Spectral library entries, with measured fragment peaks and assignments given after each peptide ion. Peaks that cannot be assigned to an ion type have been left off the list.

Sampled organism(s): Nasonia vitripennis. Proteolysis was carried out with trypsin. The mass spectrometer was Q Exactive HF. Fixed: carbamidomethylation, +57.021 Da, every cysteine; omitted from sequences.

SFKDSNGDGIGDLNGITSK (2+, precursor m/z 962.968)
147.113 19 y1
207.112 13 a2
216.133 17 y2-H2O
234.145 38 y2
335.191 100 y3
460.220 12 b4-H2O
478.231 48 b4
505.300 13 y5
565.262 13 b5
732.432 50 y7
845.926 38 y17^2
851.360 42 b8
904.472 84 y9
953.961 56 parent-H2O^2
1074.587 86 y11
1246.638 38 y13
1447.695 33 y15
1562.748 41 y16
Estimated confidence: confident

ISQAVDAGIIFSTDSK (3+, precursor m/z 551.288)
120.081 79 immonium F
129.102 41 y1-H2O
130.086 11 y1-NH3
143.117 11 int(AV-CO)
147.112 25 y1
171.112 4 int(AV)
173.128 10 a2
187.070 4 int(DA)
199.180 21 int(II-CO)
201.123 15 b2
207.111 24 int(FS-CO)
216.098 6 int(SQ)
216.132 5 y2-H2O
227.174 13 int(II)
233.164 20 int(IF-CO)
234.144 33 y2
235.108 9 int(FS)
244.093 4 int(DAG)
261.159 4 int(IF)
287.133 11 int(SQA)
329.183 6 b3
349.170 10 y3
450.218 12 y4
519.242 4 y5-H2O
537.249 49 y5
614.311 11 b6
666.305 4 y6-H2O
684.318 100 y6
724.366 14 b8-H2O
742.371 26 b8
797.399 51 y7
855.456 6 b9
Estimated confidence: confident